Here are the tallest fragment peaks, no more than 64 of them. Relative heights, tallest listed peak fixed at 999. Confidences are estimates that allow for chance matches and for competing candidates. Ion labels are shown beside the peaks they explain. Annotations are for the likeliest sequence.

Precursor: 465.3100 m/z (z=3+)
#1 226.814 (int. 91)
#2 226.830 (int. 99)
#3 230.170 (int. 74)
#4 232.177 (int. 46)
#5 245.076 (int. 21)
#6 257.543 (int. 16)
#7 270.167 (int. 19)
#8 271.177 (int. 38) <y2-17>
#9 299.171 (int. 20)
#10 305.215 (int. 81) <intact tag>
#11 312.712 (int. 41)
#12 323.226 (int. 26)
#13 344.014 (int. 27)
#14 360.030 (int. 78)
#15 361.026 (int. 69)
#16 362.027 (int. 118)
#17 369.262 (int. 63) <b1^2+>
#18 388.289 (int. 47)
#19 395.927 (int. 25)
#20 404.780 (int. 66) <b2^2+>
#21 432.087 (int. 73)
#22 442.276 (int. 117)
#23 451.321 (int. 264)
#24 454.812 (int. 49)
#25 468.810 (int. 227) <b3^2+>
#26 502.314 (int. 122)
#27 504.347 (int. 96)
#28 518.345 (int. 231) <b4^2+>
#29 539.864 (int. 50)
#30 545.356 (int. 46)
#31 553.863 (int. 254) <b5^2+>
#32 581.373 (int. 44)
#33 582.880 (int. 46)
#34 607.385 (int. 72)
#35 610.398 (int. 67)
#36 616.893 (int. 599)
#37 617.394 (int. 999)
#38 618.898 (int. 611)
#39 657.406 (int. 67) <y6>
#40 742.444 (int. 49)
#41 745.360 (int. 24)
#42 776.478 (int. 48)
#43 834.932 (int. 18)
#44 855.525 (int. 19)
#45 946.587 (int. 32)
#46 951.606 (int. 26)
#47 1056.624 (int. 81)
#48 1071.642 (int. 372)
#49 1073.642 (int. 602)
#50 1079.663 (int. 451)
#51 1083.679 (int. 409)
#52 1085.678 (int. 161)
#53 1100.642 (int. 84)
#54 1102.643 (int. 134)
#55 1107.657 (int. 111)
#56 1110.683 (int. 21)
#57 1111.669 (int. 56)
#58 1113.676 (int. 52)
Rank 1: (tmtpro)-K(tmtpro)AQVALR (prob. 0.90)
PTMs: a TMTpro tag on the N-terminus and a TMTpro tag on K1
Elemental formula: C50[13C]14H114N14[15N]4O15
Calculated monoisotopic mass: 1392.9062 Da
Backbone bonds with an ion: 5 of 6
Organism: Bdellovibrio bacteriovorus
Measured neutral mass: 1392.908 Da
Residues whose order the peaks leave open: L6-R7

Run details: The sample was prepared from Bdellovibrio bacteriovorus HD100. Digestion: trypsin. Recorded on Orbitrap Fusion Lumos.